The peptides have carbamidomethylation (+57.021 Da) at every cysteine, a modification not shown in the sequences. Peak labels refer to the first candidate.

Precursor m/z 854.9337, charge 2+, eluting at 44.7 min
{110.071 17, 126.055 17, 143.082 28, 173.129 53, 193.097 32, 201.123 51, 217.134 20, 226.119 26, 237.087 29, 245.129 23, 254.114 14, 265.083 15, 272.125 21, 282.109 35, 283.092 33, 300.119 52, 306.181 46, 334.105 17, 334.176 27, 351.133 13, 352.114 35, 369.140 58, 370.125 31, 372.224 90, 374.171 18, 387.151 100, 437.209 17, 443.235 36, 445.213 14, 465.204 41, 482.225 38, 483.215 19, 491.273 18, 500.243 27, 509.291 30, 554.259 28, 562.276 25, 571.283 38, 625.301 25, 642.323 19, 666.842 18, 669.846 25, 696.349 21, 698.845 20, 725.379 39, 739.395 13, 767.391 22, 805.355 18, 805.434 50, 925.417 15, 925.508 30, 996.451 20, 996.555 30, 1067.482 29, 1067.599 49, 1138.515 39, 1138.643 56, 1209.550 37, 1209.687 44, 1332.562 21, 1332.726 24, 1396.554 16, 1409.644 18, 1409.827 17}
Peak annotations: 372.224 is y3 +PQK, 509.291 is y4 +H, 300.119 is b2 +(ac)-QE, 387.151 is b3 +S, 500.243 is b4 +L, 571.283 is b5 +A, 642.323 is b6 +A, 491.273 is y4-H2O, 282.109 is b2-H2O, 283.092 is b2-NH3, 369.140 is b3-H2O, 370.125 is b3-NH3, 482.225 is b4-H2O, 483.215 is b4-NH3, 554.259 is b5-NH3, 143.082 is a1, 272.125 is a2, 110.071 is H immonium
Peptide: (ac)-QESLAAAASISEHPQK (90%)
PTMs: acetylation on the N-terminus
Chemical formula: C72H117N21O27
Theoretical neutral mass: 1707.8428 Da
Error: +5.9 ppm
Observed mass: 1707.853 Da

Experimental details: The material is from Homo sapiens. Recorded for this sample: clinical group: histologically normal; time: adult; material: adrenal gland; extract: SDS-PAGE gel protein fractionation; method: gel fractionation, LTQ Orbitrap Elite; fraction: 14. The protease here was trypsin. Fragmentation mode: HCD.